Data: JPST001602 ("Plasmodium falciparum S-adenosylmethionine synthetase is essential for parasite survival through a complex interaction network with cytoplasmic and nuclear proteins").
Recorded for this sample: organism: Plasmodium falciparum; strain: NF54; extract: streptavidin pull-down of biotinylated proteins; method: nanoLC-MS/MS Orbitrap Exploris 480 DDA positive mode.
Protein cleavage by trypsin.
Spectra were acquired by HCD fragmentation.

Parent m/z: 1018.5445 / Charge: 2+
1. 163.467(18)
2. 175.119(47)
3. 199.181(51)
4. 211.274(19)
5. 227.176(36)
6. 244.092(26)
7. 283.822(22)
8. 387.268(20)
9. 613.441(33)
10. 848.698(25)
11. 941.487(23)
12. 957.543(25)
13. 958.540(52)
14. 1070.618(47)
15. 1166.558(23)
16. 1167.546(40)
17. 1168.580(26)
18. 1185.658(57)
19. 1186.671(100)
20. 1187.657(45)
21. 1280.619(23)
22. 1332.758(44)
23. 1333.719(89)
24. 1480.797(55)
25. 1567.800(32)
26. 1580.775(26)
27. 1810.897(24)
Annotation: 175.119 y1, 387.268 y3, 613.441 y5, 957.543 y8, 1070.618 y9, 1185.658 y10, 227.176 b2, 199.181 a2
Proposed peptides:
1) LLENSFFDLNDDILIVR - 0.90
PTMs: none
Formula: C93H146N22O29
Monoisotopic mass: 2035.0626 Da
Explained intensity: 31%
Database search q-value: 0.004
Residues whose order the peaks leave open: E3-F7, N10-D12, I15-V16